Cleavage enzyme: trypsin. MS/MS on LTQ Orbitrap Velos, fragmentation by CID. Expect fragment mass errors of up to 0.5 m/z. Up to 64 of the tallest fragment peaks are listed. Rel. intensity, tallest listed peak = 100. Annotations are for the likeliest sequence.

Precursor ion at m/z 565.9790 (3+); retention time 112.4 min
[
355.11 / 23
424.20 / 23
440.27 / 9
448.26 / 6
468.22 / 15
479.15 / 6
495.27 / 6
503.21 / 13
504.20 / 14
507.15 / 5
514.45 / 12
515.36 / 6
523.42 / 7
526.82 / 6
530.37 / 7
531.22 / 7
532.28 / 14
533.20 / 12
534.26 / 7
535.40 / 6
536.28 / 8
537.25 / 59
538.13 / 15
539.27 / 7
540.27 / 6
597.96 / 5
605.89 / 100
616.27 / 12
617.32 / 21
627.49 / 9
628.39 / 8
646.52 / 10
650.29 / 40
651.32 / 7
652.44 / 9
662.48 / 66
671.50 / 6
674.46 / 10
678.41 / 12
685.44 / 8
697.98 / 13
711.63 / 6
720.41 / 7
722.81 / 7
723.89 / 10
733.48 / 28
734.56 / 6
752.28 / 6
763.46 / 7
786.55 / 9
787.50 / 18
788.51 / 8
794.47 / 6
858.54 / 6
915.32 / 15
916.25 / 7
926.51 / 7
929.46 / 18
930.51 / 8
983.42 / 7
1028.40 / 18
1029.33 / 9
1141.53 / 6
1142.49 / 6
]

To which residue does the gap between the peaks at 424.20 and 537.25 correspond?
The two peaks differ by 113.05; this matches leucine or isoleucine (L/I), residue mass 113.08.

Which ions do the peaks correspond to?
y3 = 424.20, y4 = 537.25, y5 = 650.29, y6 = 763.46, y7 = 926.51, y8²⁺ = 532.28, y9²⁺ = 605.89, y10²⁺ = 662.48, y11²⁺ = 697.98, y12²⁺ = 733.48, b5-H2O = 468.22, b7-H2O = 752.28, b8-H2O = 915.32, b9-H2O = 1028.40, b10-H2O = 1141.53, b4-H2O or y8³⁺ = 355.11, y4+i = 538.13, y5+i = 651.32, b8-H2O+i = 916.25, b9-H2O+i = 1029.33

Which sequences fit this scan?
ETAAIFHYLIIENR[Label:13C(6)] - very high

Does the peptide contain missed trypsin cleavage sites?
It has none.

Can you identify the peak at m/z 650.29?
m/z 650.29 corresponds to y5, i.e. the last 5 residues (IIENR), charge 1+.